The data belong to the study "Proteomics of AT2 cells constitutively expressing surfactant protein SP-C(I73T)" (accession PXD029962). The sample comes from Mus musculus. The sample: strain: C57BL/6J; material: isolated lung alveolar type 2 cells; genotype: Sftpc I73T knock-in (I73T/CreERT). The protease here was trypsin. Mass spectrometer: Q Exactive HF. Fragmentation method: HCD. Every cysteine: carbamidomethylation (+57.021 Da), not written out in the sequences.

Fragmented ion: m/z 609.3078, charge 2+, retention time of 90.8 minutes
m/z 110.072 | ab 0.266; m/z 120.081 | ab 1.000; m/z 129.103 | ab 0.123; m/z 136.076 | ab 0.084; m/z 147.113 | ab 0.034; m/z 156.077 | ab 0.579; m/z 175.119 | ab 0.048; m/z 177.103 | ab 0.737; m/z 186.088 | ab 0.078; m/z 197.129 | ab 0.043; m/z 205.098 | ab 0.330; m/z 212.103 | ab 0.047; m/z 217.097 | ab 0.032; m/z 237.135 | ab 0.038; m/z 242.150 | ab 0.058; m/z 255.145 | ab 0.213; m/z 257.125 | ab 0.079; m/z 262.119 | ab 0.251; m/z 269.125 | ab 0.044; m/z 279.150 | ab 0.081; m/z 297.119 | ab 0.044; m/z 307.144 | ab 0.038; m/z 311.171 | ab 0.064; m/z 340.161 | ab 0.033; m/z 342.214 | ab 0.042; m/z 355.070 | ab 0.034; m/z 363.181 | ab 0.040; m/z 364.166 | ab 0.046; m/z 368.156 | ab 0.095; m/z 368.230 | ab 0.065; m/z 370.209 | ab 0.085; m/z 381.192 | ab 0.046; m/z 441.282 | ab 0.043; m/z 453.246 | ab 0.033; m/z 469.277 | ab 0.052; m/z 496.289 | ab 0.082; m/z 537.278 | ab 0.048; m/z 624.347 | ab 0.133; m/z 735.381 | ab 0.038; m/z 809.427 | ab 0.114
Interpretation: GFGFGQGAGALVH (0.99)
Formula: C56H80N16O15; Calculated monoisotopic mass: 1216.5989 Da; Error: +1.8 ppm; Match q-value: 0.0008; Source protein: Cysteine and glycine-rich protein 1 (Csrp1, P97315); Residues: 179-191; Taxon: Mus musculus; Order not shown by the fragments: G1-F2, G5-Q6, G7-A8, G9-A10
Peak assignments: 110.072: Imm-H; 120.081: Imm-F; 156.077: y1; 177.103: a2; 186.088: internal GQ; 205.098: b2; 237.135: y2-H2O; 242.150: internal GAL; 255.145: y2; 257.125: internal QGA; 262.119: b3; 368.230: y3; 496.289: y5; 624.347: y7; 735.381: y8-NH3; 809.427: y9